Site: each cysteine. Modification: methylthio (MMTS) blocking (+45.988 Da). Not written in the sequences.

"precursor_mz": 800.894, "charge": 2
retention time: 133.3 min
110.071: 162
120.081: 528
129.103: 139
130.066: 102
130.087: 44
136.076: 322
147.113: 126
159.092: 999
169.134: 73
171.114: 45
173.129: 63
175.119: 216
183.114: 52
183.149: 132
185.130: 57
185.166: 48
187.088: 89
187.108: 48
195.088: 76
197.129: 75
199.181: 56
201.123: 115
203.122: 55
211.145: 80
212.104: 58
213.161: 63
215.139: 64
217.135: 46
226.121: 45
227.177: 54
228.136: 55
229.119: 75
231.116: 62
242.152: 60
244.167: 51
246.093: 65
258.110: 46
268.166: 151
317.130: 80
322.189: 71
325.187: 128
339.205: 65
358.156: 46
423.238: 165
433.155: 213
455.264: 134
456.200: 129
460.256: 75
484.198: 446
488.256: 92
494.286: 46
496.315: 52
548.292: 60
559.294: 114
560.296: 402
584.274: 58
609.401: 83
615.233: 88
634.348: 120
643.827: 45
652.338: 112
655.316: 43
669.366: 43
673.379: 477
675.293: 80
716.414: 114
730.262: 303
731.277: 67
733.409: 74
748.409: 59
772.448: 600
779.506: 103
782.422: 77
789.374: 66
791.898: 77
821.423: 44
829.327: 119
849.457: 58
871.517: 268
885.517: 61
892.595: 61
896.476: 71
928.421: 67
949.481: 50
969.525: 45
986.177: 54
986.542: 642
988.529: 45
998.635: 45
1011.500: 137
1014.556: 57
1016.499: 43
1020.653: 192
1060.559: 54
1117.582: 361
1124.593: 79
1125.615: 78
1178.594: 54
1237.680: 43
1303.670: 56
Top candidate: (-17.03)-QWWMDVVLHTFR (0.99)
Modified residues: cyclisation to pyroglutamate on the N-terminus
Elemental formula: C77H105N19O17S
Theoretical neutral mass: 1599.7657 Da
Protein match: Haloacid dehalogenase-like hydrolase domain-containing protein 3 (Hdhd3, A6J7V3)
Residues: 73-84
Taxon: Rattus norvegicus
Residues the ladder does not order: Q1-W2
Fragment ions: imm(H) 110.071; imm(F) 120.081; imm(W) 159.092; y1 175.119; int(VL-CO) 185.166; int(VL) 213.161; y2 322.189; y3 423.238; int(WMD) 433.155; a3 456.200; b3 484.198; y9 2+ 559.294; y4 560.296; b4 615.233; y10-NH3 2+ 643.827; y10 2+ 652.338; y5 673.379; b5 730.262; y6 772.448; prec-H2O 2+ 791.898; b6 829.327; y7 871.517; b7 928.421; y8-NH3 969.525; y8 986.542; y9 1117.582; y10 1303.670

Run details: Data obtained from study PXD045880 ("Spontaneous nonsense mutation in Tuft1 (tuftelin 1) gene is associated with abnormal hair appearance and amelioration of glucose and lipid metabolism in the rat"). Sample from Rattus norvegicus. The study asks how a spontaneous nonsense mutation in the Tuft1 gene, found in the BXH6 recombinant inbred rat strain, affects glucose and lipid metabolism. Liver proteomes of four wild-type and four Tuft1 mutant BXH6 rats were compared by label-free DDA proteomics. Sample conditions: strain: BXH6 recombinant inbred; material: liver; genotype: Tuft1 nonsense mutant. Enzymatic digestion was performed using trypsin. Fragment spectra were generated by HCD and measured on Orbitrap Exploris 480.